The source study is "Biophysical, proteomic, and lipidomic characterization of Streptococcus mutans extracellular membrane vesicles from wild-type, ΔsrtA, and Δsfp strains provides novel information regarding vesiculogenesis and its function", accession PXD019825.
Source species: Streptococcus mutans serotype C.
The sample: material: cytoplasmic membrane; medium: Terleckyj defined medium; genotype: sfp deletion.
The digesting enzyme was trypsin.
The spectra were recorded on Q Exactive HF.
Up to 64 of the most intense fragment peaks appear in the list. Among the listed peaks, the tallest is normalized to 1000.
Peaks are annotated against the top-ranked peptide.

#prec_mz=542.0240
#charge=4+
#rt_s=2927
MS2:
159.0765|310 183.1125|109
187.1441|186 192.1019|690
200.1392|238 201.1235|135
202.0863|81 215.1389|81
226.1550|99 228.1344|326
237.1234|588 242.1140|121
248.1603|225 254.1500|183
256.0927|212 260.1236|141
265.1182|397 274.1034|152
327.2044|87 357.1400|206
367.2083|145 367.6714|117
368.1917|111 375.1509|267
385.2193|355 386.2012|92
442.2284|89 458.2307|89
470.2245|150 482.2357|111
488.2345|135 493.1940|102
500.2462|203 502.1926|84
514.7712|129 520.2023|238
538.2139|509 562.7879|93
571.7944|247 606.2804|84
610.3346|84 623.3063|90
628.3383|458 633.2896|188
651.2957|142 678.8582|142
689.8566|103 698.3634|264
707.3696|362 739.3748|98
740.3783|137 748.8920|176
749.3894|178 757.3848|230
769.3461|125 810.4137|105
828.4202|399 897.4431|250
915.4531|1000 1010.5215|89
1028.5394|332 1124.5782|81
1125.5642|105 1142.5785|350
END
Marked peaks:
248.1603	y2+ +TK
385.2193	y3+ +H
500.2462	y4+ +D
628.3383	y5+ +K
757.3848	y6+ +E
828.4202	y7+ +A
915.4531	y8+ +S
458.2307	y8++
1028.5394	y9+ +L
514.7712	y9++
1142.5785	y10+ +N
571.7944	y10++
678.8582	y12++ +TL
707.3696	y13++ +G
265.1182	b2+ +YT
538.2139	b5+ +GTD
651.2957	b6+ +L
367.2083	y3-H2O+
368.1917	y3-NH3+
482.2357	y4-H2O+
242.1140	y4-NH3++
610.3346	y5-H2O+
739.3748	y6-H2O+
810.4137	y7-H2O+
897.4431	y8-H2O+
1010.5215	y9-H2O+
1124.5782	y10-H2O+
562.7879	y10-H2O++
698.3634	y13-H2O++
748.8920	y14-H2O++
520.2023	b5-H2O+
633.2896	b6-H2O+
237.1234	a2+
623.3063	a6+
159.0765	int(TG)
183.1125	int(LS-H2O)
187.1441	int(LT-CO)
200.1392	int(LN-CO)
201.1235	int(LS)
215.1389	int(LT)
228.1344	int(LN)
256.0927	int(GTD-H2O)
260.1236	int(TGT)
274.1034	int(GTD)
375.1509	int(TGTD)
386.2012	int(GTLN)
749.3894	y14-H2O++ isotope
Putative peptide: YTGTDLTGTLNLSAEKDHTK, secure
PTMs: none; Elemental formula: C92H149N25O35; Intensity explained: 81%; Bond coverage: 14 of 19; From protein: Osmoprotectant ABC transporter substrate-binding protein (IGS65_007395, A0AAX1K1X3); Residues: 95-114; Neutral mass: 2164.067 Da; Order taken from the database: Y1-T2, G3-D5, T9-L10, T19-K20